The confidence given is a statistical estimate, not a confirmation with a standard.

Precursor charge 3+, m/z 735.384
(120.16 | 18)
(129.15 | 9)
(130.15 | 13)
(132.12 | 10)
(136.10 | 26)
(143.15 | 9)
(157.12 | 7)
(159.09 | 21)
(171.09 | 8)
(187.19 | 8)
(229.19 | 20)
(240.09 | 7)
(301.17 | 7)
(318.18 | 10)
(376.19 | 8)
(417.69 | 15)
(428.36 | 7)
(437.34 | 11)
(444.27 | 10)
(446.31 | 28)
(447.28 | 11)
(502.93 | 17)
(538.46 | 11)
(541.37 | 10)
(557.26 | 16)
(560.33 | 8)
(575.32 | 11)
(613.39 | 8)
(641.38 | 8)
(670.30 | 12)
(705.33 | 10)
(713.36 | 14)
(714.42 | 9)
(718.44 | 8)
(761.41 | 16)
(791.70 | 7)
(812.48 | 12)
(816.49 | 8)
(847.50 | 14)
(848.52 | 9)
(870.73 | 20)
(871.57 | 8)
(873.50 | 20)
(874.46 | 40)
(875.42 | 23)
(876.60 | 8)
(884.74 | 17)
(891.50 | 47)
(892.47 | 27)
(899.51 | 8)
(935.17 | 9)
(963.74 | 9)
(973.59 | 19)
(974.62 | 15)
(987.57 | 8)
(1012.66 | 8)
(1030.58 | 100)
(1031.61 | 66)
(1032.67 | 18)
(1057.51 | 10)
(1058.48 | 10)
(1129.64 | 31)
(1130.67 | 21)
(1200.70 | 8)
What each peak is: [(132.12, "y1 +L"), (318.18, "y2 +W"), (761.41, "y6"), (874.46, "y7 +I"), (973.59, "y8 +V"), (1030.58, "y9 +G"), (1129.64, "y10 +V"), (1200.70, "y11 +A"), (705.33, "b6"), (891.50, "b8 +EG"), (538.46, "b10^2 +LA"), (301.17, "y2-NH3"), (1012.66, "y9-H2O"), (240.09, "b2-NH3"), (575.32, "b5-NH3"), (816.49, "b7-H2O"), (873.50, "b8-H2O"), (987.57, "b9-NH3"), (791.70, "b15-H2O^2"), (935.17, "b18-H2O^2"), (229.19, "a2"), (120.16, "imm F"), (159.09, "imm W"), (875.42, "y7 iso1"), (892.47, "b8 iso1"), (1031.61, "y9 iso1"), (1130.67, "y10 iso1")]
Possible identities:
1. QQSFTIEGLAVGVIRN(+0.98)GDWL - 90%
Modified residues: deamidation on N16
Elemental formula: C99H154N26O31
Intensity explained: 57%
Neutral mass: 2203.130 Da
Stretches of unproven order: Q1-I6, E7-G8, R15-D18

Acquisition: For digestion, trypsin was used. The instrument in this experiment was Orbitrap Fusion; ions were fragmented by HCD. Fragments were measured at unit resolution, so match them within 0.5 m/z.